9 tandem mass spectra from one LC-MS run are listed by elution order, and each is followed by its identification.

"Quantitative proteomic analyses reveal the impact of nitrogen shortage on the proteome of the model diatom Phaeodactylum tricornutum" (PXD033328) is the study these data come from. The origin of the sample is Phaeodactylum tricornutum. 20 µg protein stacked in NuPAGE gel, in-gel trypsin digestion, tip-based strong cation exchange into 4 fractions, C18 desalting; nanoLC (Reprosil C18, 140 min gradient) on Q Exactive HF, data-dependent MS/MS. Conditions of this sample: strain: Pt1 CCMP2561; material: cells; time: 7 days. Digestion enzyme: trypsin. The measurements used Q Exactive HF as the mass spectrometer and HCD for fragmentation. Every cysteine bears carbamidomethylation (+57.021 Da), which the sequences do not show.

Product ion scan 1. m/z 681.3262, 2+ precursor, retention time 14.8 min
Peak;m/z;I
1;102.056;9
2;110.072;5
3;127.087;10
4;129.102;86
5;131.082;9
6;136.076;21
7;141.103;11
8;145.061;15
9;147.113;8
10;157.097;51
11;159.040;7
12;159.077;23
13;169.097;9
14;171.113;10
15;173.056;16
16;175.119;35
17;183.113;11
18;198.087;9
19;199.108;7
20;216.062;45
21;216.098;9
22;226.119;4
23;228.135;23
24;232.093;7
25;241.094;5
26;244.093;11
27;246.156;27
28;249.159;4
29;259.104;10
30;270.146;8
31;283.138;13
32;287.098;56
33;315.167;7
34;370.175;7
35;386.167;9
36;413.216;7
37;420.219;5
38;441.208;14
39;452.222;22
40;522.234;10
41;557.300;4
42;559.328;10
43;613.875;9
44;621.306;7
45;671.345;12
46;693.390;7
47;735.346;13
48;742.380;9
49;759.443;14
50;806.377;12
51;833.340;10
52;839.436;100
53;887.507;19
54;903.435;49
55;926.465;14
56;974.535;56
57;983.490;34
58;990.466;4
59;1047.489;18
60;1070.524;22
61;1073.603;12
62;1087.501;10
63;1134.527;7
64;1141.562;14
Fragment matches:
- 102.06: immonium E
- 129.10: a2
- 157.10: b2
- 175.12: y1
- 198.09: int(ASG-H2O)
- 216.10: int(ASG)
- 228.14: b3
- 232.09: int(SGS)
- 246.16: y2
- 283.14: int(PAN)
- 315.17: b4
- 370.18: int(SPAN)
- 420.22: y8-CH4SO^2+
- 441.21: b6-H2O
- 452.22: y8^2+
- 522.23: y4
- 557.30: y5-CH4SO
- 621.31: y5
- 671.35: y6-CH4SO
- 735.35: y6
- 742.38: y7-CH4SO
- 806.38: y7
- 839.44: y8-CH4SO
- 903.44: y8
- 926.47: y9-CH4SO
- 983.49: y10-CH4SO
- 990.47: y9
- 1047.49: y10
- 1070.52: y11-CH4SO
- 1134.53: y11
- 1141.56: y12-CH4SO
Hits:
1. GVASGSPANVM[+15.9949]EAR - near certain, 99%

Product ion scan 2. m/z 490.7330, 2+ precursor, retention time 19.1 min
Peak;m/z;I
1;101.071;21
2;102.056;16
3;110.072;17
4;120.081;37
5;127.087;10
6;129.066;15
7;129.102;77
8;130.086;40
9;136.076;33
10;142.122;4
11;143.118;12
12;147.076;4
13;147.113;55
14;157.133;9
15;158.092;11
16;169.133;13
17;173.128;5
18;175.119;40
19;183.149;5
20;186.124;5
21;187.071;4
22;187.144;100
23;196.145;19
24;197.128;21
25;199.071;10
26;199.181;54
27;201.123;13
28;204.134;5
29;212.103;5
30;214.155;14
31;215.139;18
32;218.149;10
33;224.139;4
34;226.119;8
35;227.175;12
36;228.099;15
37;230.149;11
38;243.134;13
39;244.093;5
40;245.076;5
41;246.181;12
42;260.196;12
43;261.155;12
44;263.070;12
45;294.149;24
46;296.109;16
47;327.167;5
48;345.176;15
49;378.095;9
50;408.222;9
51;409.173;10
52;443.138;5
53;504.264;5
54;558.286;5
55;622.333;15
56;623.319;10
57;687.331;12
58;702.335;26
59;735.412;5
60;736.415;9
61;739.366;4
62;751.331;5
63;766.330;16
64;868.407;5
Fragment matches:
- 102.06: immonium E
- 129.10: y1-H2O
- 130.09: y1-NH3
- 147.11: y1
- 187.14: a2
- 197.13: b2-H2O
- 215.14: b2
- 260.20: y2
- 378.10: int(DM[+15.9949]D)
- 504.26: y4
- 702.34: y6-CH4SO
- 766.33: y6
Hits:
1. TLDM[+15.9949]DELK - near certain, 99%

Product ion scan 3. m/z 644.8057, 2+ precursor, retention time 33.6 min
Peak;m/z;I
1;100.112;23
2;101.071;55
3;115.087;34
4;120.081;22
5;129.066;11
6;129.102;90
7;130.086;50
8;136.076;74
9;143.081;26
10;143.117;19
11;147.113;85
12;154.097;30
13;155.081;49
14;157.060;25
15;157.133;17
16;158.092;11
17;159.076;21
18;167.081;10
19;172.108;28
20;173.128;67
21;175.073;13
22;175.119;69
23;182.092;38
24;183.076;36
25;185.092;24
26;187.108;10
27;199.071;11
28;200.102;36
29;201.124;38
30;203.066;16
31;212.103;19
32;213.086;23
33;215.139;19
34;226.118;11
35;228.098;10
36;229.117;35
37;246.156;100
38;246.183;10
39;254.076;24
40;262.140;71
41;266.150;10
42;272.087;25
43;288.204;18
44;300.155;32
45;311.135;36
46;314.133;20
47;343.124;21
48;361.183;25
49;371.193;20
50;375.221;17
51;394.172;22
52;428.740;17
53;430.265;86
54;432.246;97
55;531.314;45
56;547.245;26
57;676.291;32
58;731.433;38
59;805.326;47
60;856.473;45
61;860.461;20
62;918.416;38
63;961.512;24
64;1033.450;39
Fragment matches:
- 115.09: a2
- 143.08: b2
- 158.09: y1-NH3
- 175.12: y1
- 246.16: y2
- 300.16: int(AID)
- 361.18: y3
- 371.19: b4
- 547.25: y5
- 676.29: y6
- 805.33: y7
- 918.42: y8
- 1033.45: y9
Hits:
1. AAIDLEEADDAR - near certain, 99%

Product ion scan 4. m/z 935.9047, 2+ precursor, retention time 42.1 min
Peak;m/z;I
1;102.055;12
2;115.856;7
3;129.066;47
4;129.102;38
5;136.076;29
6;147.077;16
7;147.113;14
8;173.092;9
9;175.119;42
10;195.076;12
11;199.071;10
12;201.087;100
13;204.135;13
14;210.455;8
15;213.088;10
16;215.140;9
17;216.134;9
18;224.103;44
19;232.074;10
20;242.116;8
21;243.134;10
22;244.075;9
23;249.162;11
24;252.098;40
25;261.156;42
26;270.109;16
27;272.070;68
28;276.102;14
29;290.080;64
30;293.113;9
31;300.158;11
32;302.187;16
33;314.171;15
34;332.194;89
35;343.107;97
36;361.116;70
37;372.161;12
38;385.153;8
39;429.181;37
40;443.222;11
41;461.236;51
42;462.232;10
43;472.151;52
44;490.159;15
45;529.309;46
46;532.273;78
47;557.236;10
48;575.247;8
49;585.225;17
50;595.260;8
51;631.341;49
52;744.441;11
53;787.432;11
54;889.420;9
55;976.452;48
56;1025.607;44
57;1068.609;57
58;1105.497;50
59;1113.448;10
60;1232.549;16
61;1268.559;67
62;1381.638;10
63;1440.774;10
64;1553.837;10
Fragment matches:
- 102.06: a1
- 129.07: int(AG)
- 129.10: y1-H2O
- 136.08: immonium Y
- 147.11: y1
- 173.09: int(AE-CO)
- 201.09: int(AE)
- 204.14: y2
- 215.14: int(EL-CO)
- 232.07: int(CA)
- 243.13: int(EL)
- 261.16: y3
- 272.07: b2-H2O
- 290.08: b2
- 293.11: int(YE)
- 314.17: int(AEL)
- 332.19: y4
- 343.11: b3-H2O
- 361.12: b3
- 443.22: y5-H2O
- 461.24: y5
- 472.15: b4-H2O
- 490.16: b4
- 532.27: y6
- 585.23: b5-H2O
- 631.34: y7
- 889.42: y9
- 976.45: y10
- 1105.50: y11
- 1268.56: y12
- 1381.64: y13
Hits:
1. ECAELYESEEVAEAGGK - near certain, 99%

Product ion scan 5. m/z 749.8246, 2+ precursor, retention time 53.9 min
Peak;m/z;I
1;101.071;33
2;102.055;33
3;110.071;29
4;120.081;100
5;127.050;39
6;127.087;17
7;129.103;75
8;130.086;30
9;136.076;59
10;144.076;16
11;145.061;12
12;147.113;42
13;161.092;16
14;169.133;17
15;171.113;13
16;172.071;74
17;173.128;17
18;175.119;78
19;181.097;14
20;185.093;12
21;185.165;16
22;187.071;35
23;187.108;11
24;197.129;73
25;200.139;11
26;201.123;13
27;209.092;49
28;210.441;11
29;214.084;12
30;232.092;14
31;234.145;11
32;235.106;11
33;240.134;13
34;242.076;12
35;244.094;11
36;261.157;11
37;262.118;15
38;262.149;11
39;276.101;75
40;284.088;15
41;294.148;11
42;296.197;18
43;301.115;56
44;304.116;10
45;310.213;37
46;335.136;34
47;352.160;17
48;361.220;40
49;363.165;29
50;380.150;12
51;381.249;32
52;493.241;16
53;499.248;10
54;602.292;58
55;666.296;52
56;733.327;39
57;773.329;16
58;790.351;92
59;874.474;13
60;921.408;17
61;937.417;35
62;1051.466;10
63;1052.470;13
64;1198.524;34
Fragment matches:
- 102.06: immonium E
- 120.08: immonium F
- 144.08: a2
- 172.07: b2
- 175.12: y1
- 262.15: y2
- 284.09: b3-NH3
- 301.12: b3
- 361.22: y3
- 733.33: y6
- 773.33: y7-NH3
- 790.35: y7
- 937.42: y8
- 1051.47: y9
- 1052.47: y9 isotope
- 1198.52: y10
Hits:
1. NGEFNFGPCDVSR - near certain, 99%

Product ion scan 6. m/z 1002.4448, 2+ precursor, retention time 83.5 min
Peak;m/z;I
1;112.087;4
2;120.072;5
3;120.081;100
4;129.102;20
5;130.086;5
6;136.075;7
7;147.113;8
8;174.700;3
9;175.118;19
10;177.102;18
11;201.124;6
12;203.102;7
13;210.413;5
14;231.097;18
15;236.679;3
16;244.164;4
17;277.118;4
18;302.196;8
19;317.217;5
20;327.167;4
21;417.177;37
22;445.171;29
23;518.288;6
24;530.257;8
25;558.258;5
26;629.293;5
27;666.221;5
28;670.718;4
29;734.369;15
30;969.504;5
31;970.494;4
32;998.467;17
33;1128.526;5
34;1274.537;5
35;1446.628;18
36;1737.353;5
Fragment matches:
- 120.08: immonium F
- 129.10: y1-H2O
- 130.09: y1-NH3
- 136.08: immonium Y
- 147.11: y1
- 203.10: int(ET-CO)
- 231.10: int(ET)
- 277.12: int(FE)
- 417.18: a4
- 445.17: b4
- 518.29: y4
- 530.26: a5
- 558.26: b5
- 629.29: y10-NH3^2+
- 734.37: y6
- 998.47: y8
- 1446.63: y12
Hits:
1. [-17.0265]-QEGFIGDFETYSENEKK - very likely, 90%

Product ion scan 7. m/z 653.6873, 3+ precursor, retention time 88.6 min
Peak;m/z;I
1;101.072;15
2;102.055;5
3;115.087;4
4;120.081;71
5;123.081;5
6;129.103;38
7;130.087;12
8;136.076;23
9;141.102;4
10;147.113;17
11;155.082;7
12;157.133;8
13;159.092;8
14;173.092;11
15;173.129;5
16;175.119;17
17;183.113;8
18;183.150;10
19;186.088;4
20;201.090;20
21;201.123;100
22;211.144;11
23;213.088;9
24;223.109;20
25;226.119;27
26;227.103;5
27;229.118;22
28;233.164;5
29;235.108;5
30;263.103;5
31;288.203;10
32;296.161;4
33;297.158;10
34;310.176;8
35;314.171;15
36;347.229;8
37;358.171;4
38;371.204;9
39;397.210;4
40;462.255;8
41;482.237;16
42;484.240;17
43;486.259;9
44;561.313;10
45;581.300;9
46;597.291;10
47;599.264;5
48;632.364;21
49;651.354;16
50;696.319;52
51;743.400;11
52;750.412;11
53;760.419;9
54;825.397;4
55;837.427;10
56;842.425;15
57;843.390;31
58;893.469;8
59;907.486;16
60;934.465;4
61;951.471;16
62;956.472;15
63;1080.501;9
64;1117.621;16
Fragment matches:
- 101.07: immonium Q
- 102.06: immonium E
- 120.08: immonium F
- 129.10: y1-H2O
- 130.09: y1-NH3
- 147.11: y1
- 201.12: a2
- 229.12: b2
- 347.23: y3
- 462.26: y4
- 486.26: int(EDKI)
- 632.36: y6
- 743.40: y7-NH3
- 760.42: y7
- 825.40: b7-NH3
- 842.43: b7
- 907.49: y8
- 1117.62: y10
Hits:
1. DLQEDKIPLFQAVDTVK - near certain, 99%

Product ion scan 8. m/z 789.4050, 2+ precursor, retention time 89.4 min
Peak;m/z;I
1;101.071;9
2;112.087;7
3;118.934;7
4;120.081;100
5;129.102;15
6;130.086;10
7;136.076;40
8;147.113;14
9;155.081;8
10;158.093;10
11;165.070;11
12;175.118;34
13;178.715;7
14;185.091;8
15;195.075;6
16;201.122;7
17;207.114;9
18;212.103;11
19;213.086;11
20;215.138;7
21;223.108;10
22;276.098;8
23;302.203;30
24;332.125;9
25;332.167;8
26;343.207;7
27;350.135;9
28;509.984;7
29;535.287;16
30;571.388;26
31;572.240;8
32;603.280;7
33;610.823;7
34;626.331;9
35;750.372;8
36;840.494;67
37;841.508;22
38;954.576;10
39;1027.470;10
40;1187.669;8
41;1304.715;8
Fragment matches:
- 101.07: immonium Q
- 112.09: immonium R-NH3
- 120.08: immonium F
- 155.08: int(PG)
- 158.09: y1-NH3
- 175.12: y1
- 212.10: b2-CH4SO
- 276.10: b2
- 571.39: y5
- 840.49: y8
- 1187.67: y11
Hits:
1. M[+15.9949]QDSFLPGDLVLAR - very likely, 90%

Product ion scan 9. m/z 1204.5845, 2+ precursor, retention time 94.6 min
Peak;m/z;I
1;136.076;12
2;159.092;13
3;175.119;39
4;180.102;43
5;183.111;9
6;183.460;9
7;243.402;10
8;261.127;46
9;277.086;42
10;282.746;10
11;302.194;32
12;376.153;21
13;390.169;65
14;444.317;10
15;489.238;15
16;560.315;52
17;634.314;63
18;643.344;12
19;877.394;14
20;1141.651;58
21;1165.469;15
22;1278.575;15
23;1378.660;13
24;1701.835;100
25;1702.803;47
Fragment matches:
- 175.12: y1
- 261.13: b2
- 277.09: int(M[+15.9949]E)
- 376.15: int(M[+15.9949]EV)
- 390.17: b3
- 489.24: b4
- 634.31: y6
- 643.34: b6-CH4SO
- 877.39: y9
- 1278.58: y12
- 1701.84: y17
Hits:
1. IM[+15.9949]EVFAPGAVVLQCGADSLSGDR - very likely, 90%